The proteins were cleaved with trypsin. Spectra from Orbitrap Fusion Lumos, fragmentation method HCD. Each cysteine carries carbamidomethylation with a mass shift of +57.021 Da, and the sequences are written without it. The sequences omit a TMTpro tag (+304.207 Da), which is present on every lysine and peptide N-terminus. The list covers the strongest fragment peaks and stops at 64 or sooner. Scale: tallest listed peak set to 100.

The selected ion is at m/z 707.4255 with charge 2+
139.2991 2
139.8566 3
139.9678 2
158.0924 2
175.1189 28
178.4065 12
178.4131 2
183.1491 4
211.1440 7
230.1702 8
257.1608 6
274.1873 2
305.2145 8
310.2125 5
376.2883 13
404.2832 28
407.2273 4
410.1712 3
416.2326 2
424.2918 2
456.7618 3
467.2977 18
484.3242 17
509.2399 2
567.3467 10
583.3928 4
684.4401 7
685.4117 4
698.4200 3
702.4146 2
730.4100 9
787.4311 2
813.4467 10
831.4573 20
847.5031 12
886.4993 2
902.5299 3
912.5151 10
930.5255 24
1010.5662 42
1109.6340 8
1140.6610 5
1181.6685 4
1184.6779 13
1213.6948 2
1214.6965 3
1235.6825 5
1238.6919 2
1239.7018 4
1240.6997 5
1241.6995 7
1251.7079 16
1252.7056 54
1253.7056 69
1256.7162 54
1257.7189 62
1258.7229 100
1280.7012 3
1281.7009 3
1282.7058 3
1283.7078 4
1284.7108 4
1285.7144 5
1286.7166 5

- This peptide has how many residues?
  Length: 9 residues.

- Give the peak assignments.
  y1-NH3+	158.0924
y1+	175.1189
y2-NH3+	257.1608
y2+	274.1873
tag ion	305.2145
internal VPL	310.2125
a1+	376.2883
b1+	404.2832
y4-NH3+	467.2977
y4+	484.3242
b2+	567.3467
y5+	583.3928
y6+	684.4401
parent-H2O++	698.4200
a3+	702.4146
b3+	730.4100
b4-H2O+	813.4467
b4+	831.4573
y7+	847.5031
a5+	902.5299
b5-H2O+	912.5151
b5+	930.5255
y8+	1010.5662
b7+	1140.6610

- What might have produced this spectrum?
  VYYTVPLVR
Est. probability: 99%

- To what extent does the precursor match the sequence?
  The m/z calculates to 707.4249, so the error is +0.9 ppm.

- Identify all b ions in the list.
  b1, b2, b3, b4, b5 and b7.

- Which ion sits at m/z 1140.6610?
  The ion b7+ gives the peak at m/z 1140.6610; it corresponds to the first 7 residues (VYYTVPL), charge 1+.